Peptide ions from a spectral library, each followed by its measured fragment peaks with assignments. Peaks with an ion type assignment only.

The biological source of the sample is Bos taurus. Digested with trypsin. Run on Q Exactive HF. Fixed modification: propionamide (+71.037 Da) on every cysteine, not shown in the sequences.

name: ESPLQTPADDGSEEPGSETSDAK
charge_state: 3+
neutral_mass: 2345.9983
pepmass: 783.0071
productMz: [183.150,199.072,211.144,217.082,218.150,241.083,259.093,284.125,296.125,339.203,399.152,409.212,420.211,427.221,437.201,440.252,446.206,456.173,521.255,537.271,555.281,638.318,650.305,737.334,794.351,837.346,837.850,846.347,873.397,891.405,896.878,1002.444,1020.447,1111.510,1149.508,1456.622]
int: [0.050,0.059,0.028,0.048,0.151,0.038,0.033,0.060,0.058,0.240,0.076,0.033,0.064,0.048,0.044,0.064,0.532,0.040,0.097,0.035,0.065,0.117,0.042,0.058,0.140,0.035,0.046,0.132,0.061,1.000,0.059,0.058,0.101,0.028,0.053,0.031]
assignment: ["int PL-CO","b2-H2O","int PL","b2","y2","int EE-H2O","int EE","int PAD","b3-H2O","int PLQ","int PADD","b4-H2O","y4","b4","y9-H2O++","int PLQT","y9++","int PADDG","y5","b5-H2O","b5","b6-H2O","y6","y7","y8","y17-H2O++","y17-NH3++","y17++","y9-H2O","y9","y18++","y10-H2O","y10","b11","y11","b14"]
Posterior probability: 99%